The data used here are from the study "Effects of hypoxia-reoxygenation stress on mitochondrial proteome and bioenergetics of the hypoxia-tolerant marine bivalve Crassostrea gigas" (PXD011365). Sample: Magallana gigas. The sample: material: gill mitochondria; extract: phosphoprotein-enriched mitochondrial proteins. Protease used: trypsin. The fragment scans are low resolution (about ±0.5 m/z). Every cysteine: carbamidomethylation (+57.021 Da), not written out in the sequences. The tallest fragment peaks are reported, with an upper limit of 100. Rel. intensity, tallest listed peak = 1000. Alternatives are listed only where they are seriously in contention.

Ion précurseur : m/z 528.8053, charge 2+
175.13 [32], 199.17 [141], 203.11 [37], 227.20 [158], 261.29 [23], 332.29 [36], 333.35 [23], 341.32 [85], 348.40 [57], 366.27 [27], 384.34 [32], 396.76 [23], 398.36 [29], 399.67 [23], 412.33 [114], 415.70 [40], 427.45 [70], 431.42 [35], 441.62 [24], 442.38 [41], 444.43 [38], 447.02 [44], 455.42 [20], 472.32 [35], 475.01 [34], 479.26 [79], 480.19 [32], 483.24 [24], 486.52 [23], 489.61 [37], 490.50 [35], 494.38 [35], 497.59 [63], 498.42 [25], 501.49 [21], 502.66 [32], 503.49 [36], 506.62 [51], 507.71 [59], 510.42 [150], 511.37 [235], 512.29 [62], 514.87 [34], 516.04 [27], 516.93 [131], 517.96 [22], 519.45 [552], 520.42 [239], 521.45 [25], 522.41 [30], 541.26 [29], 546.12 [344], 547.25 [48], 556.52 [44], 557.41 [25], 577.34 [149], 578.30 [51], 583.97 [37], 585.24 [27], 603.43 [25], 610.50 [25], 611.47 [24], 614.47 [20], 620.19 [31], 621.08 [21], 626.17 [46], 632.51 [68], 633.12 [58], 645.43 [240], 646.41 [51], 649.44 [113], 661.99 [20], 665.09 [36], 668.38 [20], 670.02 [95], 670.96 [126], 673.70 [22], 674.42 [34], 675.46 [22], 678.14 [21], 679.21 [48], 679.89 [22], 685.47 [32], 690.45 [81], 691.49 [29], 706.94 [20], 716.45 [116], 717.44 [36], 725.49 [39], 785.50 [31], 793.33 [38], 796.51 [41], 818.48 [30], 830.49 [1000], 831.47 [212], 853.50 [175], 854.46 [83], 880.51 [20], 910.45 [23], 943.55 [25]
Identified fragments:
ion	m/z
y2+	261.29
y3+	332.29
y5+	546.12
y6+	645.43
y7+	716.45
y8+	830.49
y9+	943.55
b2+	227.20
b3+	341.32
b4+	412.33
b5+	511.37
b7+	725.49
b8+	796.51
b9+	910.45
b5-NH3+	494.38
a2+	199.17
a4+	384.34
precursor-H2O++	519.45
b5+ 13C	512.29
y5+ 13C	547.25
y6+ 13C	646.41
y7+ 13C	717.44
y8+ 13C	831.47
Sequence: IINAVDVANK
Estimated confidence: 0.99
Mods: none; Formula: C46H81N13O15; Theoretical neutral mass: 1055.5975 Da; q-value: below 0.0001